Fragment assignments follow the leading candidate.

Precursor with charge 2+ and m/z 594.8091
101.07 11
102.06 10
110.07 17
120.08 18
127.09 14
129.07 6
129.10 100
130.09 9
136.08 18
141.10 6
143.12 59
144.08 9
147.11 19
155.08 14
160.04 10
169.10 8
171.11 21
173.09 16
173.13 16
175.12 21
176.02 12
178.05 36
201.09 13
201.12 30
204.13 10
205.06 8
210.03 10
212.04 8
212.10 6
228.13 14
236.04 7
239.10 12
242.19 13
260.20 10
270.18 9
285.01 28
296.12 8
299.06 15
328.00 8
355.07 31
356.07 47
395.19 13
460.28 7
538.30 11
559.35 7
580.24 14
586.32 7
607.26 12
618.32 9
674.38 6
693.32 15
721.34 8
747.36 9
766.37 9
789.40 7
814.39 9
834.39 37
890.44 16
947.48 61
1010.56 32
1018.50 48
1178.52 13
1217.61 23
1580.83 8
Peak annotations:
102.06: Imm-E
129.10: y1-H2O
130.09: y1-NH3
143.12: a2
147.11: y1
171.11: b2
228.13: b3
242.19: y2-H2O
260.20: y2
460.28: y4
559.35: y5
674.38: y6
789.40: y7
890.44: y8
1018.50: y10
ID: AVGATDDVAELK
Reliability: 99%
Modified residues: none
Explained intensity: 31%
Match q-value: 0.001

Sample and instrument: The enzyme used for digestion was trypsin. The software merged each recognised isotope cluster into one peak at charge 1.